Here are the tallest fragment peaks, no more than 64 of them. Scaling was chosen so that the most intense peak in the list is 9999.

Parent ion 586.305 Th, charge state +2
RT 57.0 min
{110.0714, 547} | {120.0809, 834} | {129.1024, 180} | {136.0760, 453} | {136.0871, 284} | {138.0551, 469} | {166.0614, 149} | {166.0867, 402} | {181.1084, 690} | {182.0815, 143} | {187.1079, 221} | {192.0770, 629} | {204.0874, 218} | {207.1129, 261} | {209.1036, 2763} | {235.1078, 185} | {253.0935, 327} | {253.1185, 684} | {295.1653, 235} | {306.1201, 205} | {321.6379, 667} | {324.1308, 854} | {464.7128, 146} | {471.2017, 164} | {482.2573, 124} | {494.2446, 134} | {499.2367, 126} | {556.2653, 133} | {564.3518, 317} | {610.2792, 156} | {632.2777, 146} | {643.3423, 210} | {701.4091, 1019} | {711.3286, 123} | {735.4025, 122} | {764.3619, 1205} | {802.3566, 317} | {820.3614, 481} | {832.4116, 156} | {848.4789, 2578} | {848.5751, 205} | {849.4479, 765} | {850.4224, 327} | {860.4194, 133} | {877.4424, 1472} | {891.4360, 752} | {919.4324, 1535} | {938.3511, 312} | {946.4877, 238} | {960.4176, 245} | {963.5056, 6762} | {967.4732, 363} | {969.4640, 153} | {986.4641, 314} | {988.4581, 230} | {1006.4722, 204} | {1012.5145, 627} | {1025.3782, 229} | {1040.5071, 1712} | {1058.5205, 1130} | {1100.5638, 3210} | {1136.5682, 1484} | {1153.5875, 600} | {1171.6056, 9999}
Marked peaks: 295.1653 [y2], 564.3518 [y4], 701.4091 [y5], 848.4789 [y6], 963.5056 [y7], 482.2573 [y7²⁺], 1100.5638 [y8], 209.1036 [b2], 324.1308 [b3], 471.2017 [b4], 764.3619 [b6], 877.4424 [b7], 1040.5071 [b8], 946.4877 [y7-NH3], 306.1201 [b3-H2O], 860.4194 [b7-NH3], 181.1084 [a2], 849.4479 [a7], 1012.5145 [a8], 1171.6056 [precursor], 253.0935 [int HD], 556.2653 [int DFHR], 110.0714 [immonium H], 120.0809 [immonium F], 136.0760 [immonium Y]
Peptide: AHDFHRIYI
P(correct): 99%
Chemical formula: C55H78N16O13 | Theoretical neutral mass: 1170.5934 Da | Explained intensity: 72% | Backbone bonds with an ion: 8 of 8 | Taxon: Homo sapiens

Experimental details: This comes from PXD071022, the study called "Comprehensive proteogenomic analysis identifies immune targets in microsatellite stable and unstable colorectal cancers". Sample from Homo sapiens. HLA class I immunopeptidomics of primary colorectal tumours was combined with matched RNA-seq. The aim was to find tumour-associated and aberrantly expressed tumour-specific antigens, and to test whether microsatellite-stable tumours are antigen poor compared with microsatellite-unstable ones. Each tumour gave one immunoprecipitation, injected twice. Experimental condition: material: primary tumor tissue (colon); clinical group: colorectal adenocarcinoma; extract: HLA class I peptides (W6/32 immunoprecipitation). The peptides went into the measurement without being digested by a protease. What were the spectra measured on? Orbitrap Ascend.